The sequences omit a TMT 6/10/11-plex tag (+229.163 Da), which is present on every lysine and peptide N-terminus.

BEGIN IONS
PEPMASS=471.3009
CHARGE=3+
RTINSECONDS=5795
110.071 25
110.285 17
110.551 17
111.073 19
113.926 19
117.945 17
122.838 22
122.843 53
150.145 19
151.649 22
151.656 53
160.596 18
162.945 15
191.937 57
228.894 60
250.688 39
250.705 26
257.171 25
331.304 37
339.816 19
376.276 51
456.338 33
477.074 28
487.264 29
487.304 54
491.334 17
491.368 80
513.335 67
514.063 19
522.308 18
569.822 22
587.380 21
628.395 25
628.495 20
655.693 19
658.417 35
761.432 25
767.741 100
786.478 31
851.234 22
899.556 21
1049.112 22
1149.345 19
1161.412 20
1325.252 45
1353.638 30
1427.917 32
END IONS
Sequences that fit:
- ILMAQLHK (0.99)
Theoretical neutral mass: 1410.8787 Da
Precursor error: +1.6 ppm
Protein match: Proline--tRNA ligase (proS, A0A853J1Y7)
Residues: 563-570
Residues the ladder does not order: I1-L2
Labelled peaks:
- 110.07: immonium H
- 257.17: y2²⁺
- 376.28: y1
- 456.34: b2
- 513.34: y2
- 587.38: b3
- 658.42: b4
- 786.48: b5
- 899.56: b6

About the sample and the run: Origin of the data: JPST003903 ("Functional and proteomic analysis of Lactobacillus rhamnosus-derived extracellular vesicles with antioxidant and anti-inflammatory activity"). Sample: Lacticaseibacillus rhamnosus. Sample conditions: strain: BS-Pro-8 (KCTC 15876BP); material: bacterial vesicles (extracellular vesicles and cell-derived vesicles, pooled); method: TMT 6-plex, nano-LC C18, Orbitrap Exploris 480; tmt channels: extracellular vesicles and cell-derived vesicles. For digestion, trypsin was used. Fragmentation used: HCD.